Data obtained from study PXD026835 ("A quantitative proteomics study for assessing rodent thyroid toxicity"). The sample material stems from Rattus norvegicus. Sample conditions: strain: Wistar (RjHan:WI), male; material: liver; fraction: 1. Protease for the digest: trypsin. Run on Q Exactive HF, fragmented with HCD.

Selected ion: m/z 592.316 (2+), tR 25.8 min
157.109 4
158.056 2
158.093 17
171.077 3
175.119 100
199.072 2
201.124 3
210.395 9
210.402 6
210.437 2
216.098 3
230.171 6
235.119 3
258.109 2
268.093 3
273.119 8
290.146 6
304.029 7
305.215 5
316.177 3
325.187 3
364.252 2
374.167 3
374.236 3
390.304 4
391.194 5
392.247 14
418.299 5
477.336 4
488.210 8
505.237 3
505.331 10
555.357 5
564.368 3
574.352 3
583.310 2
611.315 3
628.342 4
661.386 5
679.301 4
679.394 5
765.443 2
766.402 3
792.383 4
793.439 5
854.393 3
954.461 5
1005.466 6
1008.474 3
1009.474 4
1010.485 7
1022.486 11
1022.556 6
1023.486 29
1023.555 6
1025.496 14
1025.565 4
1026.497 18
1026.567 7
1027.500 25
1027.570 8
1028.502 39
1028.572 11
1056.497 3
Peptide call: (+304.21)-SLSSNTDR
Chance of being right: 99%
Theoretical neutral mass: 1182.6165 Da | Intensity explained: 44% | Backbone bonds with an ion: 6 of 7 | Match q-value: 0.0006 | Observed mass: 1182.617 Da | Stretches of unproven order: none
Matched peaks:
ion	m/z
y1	175.12
y2	290.15
y3	391.19
y4	505.24
y6	679.30
y7	792.38
b1	392.25
b2	505.33
b4	679.39
b5	793.44
y1-H2O	157.11
y1-NH3	158.09
y2-NH3	273.12
y3-NH3	374.17
y4-NH3	488.21
b3-H2O	574.35
b4-H2O	661.39
a1	364.25
a2	477.34
a3	564.37
a5	765.44
parent-H2O++	583.31
int LS	201.12
int NT	216.10
tag ion	305.22